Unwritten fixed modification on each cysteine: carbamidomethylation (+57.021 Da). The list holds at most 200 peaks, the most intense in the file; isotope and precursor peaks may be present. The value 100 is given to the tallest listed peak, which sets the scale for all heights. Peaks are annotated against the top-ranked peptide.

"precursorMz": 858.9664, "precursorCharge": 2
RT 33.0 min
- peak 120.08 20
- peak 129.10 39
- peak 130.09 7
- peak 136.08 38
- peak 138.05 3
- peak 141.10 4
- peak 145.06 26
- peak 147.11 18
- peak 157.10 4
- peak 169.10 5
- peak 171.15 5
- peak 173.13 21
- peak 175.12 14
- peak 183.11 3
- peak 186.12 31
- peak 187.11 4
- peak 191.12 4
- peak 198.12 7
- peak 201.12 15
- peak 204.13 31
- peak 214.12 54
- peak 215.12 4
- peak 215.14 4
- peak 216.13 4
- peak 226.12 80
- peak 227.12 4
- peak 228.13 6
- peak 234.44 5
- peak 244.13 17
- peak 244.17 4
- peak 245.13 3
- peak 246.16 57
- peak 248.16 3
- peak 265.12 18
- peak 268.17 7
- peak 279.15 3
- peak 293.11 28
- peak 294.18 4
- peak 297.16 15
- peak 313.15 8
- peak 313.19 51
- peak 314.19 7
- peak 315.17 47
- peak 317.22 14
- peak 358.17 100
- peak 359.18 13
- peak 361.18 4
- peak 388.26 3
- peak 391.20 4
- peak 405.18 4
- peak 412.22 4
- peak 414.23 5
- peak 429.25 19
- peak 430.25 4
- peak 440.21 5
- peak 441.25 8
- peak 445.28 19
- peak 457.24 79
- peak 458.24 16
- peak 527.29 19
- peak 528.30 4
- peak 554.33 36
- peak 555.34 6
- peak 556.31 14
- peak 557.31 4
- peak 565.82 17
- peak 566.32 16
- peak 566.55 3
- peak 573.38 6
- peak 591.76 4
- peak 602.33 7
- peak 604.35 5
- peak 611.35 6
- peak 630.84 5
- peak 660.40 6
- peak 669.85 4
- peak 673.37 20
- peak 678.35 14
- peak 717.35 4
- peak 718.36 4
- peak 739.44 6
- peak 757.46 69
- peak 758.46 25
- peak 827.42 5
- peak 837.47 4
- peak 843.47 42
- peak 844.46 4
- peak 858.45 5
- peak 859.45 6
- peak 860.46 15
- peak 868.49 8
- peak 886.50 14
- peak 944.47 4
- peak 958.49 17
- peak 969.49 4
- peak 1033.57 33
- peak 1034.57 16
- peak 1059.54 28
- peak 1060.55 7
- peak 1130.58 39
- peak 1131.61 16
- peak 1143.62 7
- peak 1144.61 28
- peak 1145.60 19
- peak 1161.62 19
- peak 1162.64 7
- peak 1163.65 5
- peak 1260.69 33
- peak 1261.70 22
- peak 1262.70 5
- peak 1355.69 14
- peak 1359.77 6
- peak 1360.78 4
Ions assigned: 120.08 [imm(F)], 129.10 [y1-H2O], 130.09 [y1-NH3], 145.06 [b1], 147.11 [y1], 186.12 [y2-H2O], 187.11 [y2-NH3], 204.13 [y2], 214.12 [internal VN], 215.12 [internal VN iso1], 216.13 [a2], 226.12 [b2-H2O], 227.12 [b2-H2O iso1], 228.13 [internal VQ], 244.13 [b2], 245.13 [b2 iso1], 313.19 [internal VNV], 314.19 [internal VNV iso1], 317.22 [y3], 358.17 [b3], 359.18 [b3 iso1], 388.26 [y4], 405.18 [internal QFE], 429.25 [a4], 430.25 [a4 iso1], 440.21 [b4-NH3], 441.25 [internal NVVQ], 445.28 [y5], 457.24 [b4], 458.24 [b4 iso1], 554.33 [internal PSKGAI], 556.31 [b5], 573.38 [y6], 630.84 [y12++], 660.40 [y7], 739.44 [y8-H2O], 757.46 [y8], 758.46 [y8 iso1], 868.49 [y9-H2O], 886.50 [y9], 1033.57 [y10], 1034.57 [y10 iso1], 1143.62 [y11-H2O], 1144.61 [y11-NH3], 1161.62 [y11], 1260.69 [y12], 1261.70 [y12 iso1], 1262.70 [y12 iso2], 1359.77 [y13], 1360.78 [y13 iso1]
Putative peptide: [Carbamyl]-TVNVVQFEPSKGAIGK
Probability: 99%
Mods: carbamylation on the N-terminus; Formula: C76H125N21O24; Calculated mass: 1715.9206 Da; Share of listed intensity explained: 59%; Source protein: Glycine--tRNA ligase (GARS1, P41250); Location: 491-506; Protein's organism: Homo sapiens; Precursor neutral mass: 1715.918 Da

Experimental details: Sample source (organism): Homo sapiens. Experimental condition: material: lung tissue; clinical group: lung squamous cell carcinoma tumor; method: label-free LC-MS/MS, Q Exactive, basic reversed-phase fractionation; fraction: bRPLC fraction 08. The sample was digested using trypsin. The peptide ions were fragmented by HCD.